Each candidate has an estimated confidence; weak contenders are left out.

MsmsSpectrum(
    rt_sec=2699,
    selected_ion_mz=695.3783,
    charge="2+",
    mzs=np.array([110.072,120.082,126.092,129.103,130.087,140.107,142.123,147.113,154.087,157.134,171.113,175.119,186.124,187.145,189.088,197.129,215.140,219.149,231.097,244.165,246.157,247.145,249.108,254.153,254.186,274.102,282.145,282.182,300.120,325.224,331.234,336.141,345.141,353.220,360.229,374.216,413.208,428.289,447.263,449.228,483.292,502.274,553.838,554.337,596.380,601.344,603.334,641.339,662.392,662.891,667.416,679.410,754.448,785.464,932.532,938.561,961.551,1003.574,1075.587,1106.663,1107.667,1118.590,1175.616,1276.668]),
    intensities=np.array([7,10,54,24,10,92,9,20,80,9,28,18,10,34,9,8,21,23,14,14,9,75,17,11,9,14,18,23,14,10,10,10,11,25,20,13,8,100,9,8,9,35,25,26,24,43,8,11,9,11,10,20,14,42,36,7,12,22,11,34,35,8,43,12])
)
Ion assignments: 120.08 = Imm-F, 175.12 = y1, 187.15 = a2, 197.13 = b2-H2O, 215.14 = b2, 244.17 = a3, 246.16 = y2, 254.15 = b3-H2O, 274.10 = int. TGD, 345.14 = int. TGDA, 374.22 = y3, 502.27 = y4, 601.34 = y5, 785.46 = y6, 932.53 = y7, 1003.57 = y8, 1118.59 = y9, 1175.62 = y10, 1276.67 = y11
Proposed sequence: ITGDAFK(prop)VQQAR
ID confidence: 90%
Chemical formula: C61H100N18O19
Theoretical neutral mass: 1388.7412 Da
Mass error: +0.6 ppm
Intensity explained: 29%
Protein: Far upstream element-binding protein 3 (FUBP3, Q96I24)
Protein positions: 214-225
Organism: Homo sapiens
Observed mass: 1388.742 Da

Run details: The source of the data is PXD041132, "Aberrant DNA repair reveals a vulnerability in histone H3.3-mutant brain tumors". Sample species: Homo sapiens. The sample: strain: U2OS; material: cells (histone gel bands from total extract). Proteolysis was carried out with trypsin. Instrument = Q Exactive HF; fragmentation = HCD.